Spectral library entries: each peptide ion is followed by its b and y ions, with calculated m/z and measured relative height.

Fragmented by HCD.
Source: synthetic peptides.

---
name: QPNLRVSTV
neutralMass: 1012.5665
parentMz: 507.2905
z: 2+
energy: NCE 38
mz_values: [118.086, 219.134, 226.119, 306.166, 398.227, 443.261, 448.751, 561.336, 674.420, 788.462, 885.515]
intensity_values: [38.7, 36.6, 2.3, 1.4, 18.3, 3.9, 100.0, 32.8, 22.2, 95.6, 21.2]
assignment: ["y1", "y2", "b2", "y3", "b7^2", "y8^2", "b8^2", "y5", "y6", "y7", "y8"]

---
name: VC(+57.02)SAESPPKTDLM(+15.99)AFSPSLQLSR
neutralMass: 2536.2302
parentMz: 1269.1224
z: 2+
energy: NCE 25
mz_values: [175.119, 375.235, 547.218, 634.250, 800.462, 887.495, 952.501, 956.451, 996.017, 1034.563, 1172.525, 1365.719, 1581.794, 1650.750]
intensity_values: [21.4, 16.4, 24.9, 20.6, 60.9, 58.0, 100.0, 15.1, 47.2, 18.8, 59.5, 24.9, 15.9, 19.6]
assignment: ["y1", "y3", "b5", "b6", "y7", "y8", "y17^2", "b9", "y18^2", "y9", "b11", "y12", "y14", "b15"]

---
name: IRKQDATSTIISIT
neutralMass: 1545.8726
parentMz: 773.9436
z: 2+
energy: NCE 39
mz_values: [120.066, 233.150, 270.192, 320.182, 398.287, 407.233, 450.749, 501.272, 557.814, 641.373, 657.872, 712.410, 813.458, 900.490, 1001.537, 1114.621, 1227.706, 1314.738]
intensity_values: [16.6, 33.3, 22.0, 2.8, 11.8, 31.5, 19.5, 41.4, 17.2, 100.0, 3.1, 28.9, 34.4, 19.5, 60.2, 53.3, 10.8, 9.5]
assignment: ["y1", "y2", "b2", "y3", "b3", "b7^2", "b8^2", "b9^2", "b10^2", "b5", "b12^2", "b6", "b7", "b8", "b9", "b10", "b11", "b12"]

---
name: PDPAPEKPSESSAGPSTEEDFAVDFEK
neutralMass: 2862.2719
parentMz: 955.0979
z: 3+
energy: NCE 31
mz_values: [147.113, 213.087, 276.155, 310.140, 381.177, 423.224, 478.230, 485.729, 538.251, 607.272, 611.783, 637.319, 647.302, 675.812, 708.356, 735.367, 757.338, 767.855, 785.849, 821.368, 855.425, 970.452, 1004.935, 1048.495, 1064.963, 1099.494, 1129.011, 1135.527, 1222.559, 1228.537, 1242.058, 1277.577, 1293.596, 1326.103, 1329.584, 1350.617, 1383.617, 1416.617, 1513.669, 1570.691, 1641.728]
intensity_values: [16.8, 100.0, 18.4, 21.9, 54.8, 51.7, 3.0, 3.6, 77.6, 9.4, 3.4, 37.5, 4.5, 4.1, 43.2, 16.1, 40.2, 9.8, 15.8, 2.4, 41.6, 61.4, 5.3, 5.0, 5.6, 43.6, 5.1, 4.6, 5.6, 34.8, 25.5, 5.4, 24.0, 15.1, 23.5, 25.7, 3.1, 16.8, 25.6, 19.4, 4.4]
assignment: ["y1", "b2", "y2", "b3", "b4", "y3", "b5", "y8^2", "y4", "b6", "b12^2", "y5", "b13^2", "b14^2", "y6", "b7", "y13^2", "b16^2", "y14^2", "y15^2", "y7", "y8", "b20^2", "b10", "y20^2", "y9", "y21^2", "b11", "b12", "y10", "y23^2", "y24^2", "b13", "y25^2", "y11", "b14", "y26^2", "y12", "y13", "y14", "y15"]

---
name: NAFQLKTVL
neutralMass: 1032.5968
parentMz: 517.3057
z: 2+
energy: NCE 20
mz_values: [132.102, 186.087, 231.170, 332.218, 333.156, 351.231, 351.700, 402.224, 424.766, 451.758, 460.313, 461.214, 573.397, 574.298, 701.456, 803.441, 848.524, 902.509, 919.561]
intensity_values: [72.7, 72.1, 19.6, 6.2, 53.0, 1.9, 1.9, 22.3, 43.6, 37.6, 26.4, 17.4, 40.5, 22.8, 62.7, 66.1, 100.0, 65.1, 3.2]
assignment: ["y1", "b2", "y2", "y3", "b3", "y6^2", "b6^2", "b7^2", "y7^2", "b8^2", "y4", "b4", "y5", "b5", "y6", "b7", "y7", "b8", "y8"]

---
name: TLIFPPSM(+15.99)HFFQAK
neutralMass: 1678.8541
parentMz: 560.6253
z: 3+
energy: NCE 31
mz_values: [147.113, 215.139, 218.150, 328.223, 346.208, 462.723, 493.277, 506.239, 554.766, 594.299, 603.292, 640.345, 676.826, 777.404, 924.440, 1011.472, 1108.524, 1205.577]
intensity_values: [5.3, 37.7, 7.6, 8.2, 1.3, 1.4, 2.9, 2.1, 14.6, 2.0, 100.0, 2.1, 12.2, 1.6, 1.2, 1.7, 13.4, 6.4]
assignment: ["y1", "b2", "y2", "b3", "y3", "y7^2", "y4", "y8^2", "y9^2", "b10^2", "y10^2", "y5", "y11^2", "y6", "y7", "y8", "y9", "y10"]

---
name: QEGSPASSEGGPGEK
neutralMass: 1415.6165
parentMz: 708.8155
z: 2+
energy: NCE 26
mz_values: [147.113, 258.108, 402.162, 508.238, 544.273, 580.265, 644.786, 760.347, 847.379, 918.416, 1015.469, 1159.523]
intensity_values: [4.7, 21.1, 28.7, 74.3, 14.7, 9.9, 5.7, 22.4, 41.4, 14.8, 100.0, 25.4]
assignment: ["y1", "b2", "b4", "y11^2", "y6", "y13^2", "y14^2", "y8", "y9", "y10", "y11", "y13"]

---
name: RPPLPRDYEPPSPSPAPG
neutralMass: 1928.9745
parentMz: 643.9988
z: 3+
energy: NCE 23
mz_values: [173.092, 244.129, 254.161, 341.182, 416.743, 428.214, 498.275, 525.267, 562.796, 611.322, 659.849, 703.365, 751.891, 795.407, 806.404, 832.479, 843.934, 879.452, 1124.585]
intensity_values: [67.9, 0.6, 1.0, 5.3, 0.2, 0.2, 0.1, 1.6, 2.3, 0.4, 0.1, 7.8, 0.1, 23.4, 0.4, 0.6, 0.6, 100.0, 0.8]
assignment: ["y2", "y3", "b2", "y4", "b7^2", "y5", "b8^2", "y6", "b9^2", "b10^2", "b11^2", "b12^2", "b13^2", "b14^2", "y9", "b7", "b15^2", "b16^2", "b9"]